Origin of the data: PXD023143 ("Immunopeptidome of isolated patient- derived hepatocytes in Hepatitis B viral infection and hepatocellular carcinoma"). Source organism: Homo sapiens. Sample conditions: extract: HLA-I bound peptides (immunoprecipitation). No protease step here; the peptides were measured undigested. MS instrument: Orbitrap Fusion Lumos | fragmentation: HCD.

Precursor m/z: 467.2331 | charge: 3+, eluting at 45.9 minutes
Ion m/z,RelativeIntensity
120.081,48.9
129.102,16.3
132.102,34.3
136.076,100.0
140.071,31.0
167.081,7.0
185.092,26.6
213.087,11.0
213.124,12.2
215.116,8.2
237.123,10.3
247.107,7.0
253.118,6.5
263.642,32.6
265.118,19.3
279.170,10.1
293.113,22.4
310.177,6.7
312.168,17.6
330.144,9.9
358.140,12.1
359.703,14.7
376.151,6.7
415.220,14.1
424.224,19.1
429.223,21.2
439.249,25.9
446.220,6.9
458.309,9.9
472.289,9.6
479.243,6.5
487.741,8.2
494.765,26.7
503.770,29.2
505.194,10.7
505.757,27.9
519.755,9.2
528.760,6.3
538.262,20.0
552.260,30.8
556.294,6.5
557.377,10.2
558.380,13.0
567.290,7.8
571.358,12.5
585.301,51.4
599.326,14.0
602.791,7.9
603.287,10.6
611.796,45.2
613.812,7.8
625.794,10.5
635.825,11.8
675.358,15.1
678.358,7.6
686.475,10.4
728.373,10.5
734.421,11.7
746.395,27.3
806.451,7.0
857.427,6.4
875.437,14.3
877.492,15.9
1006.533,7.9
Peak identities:
120.081 immonium F
132.102 y1
136.076 immonium Y
213.087 b2-H2O
237.123 internal TY-CO
247.107 internal TY-H2O
265.118 internal TY
279.170 y2
293.113 internal YE
376.151 b3-H2O
439.249 y7++
487.741 b8-H2O++
494.765 y8-H2O++
503.770 y8++
505.194 b4-H2O
552.260 b9-H2O++
585.301 y9++
625.794 b10-H2O++
635.825 y10++
678.358 y5
806.451 y6
877.492 y7
1006.533 y8
Shortlist:
* ETYEAKRNEFL: almost certain
Modified residues: none | Chemical formula: C62H94N16O21 | Share of listed intensity explained: 47% | Measured neutral mass: 1398.677 Da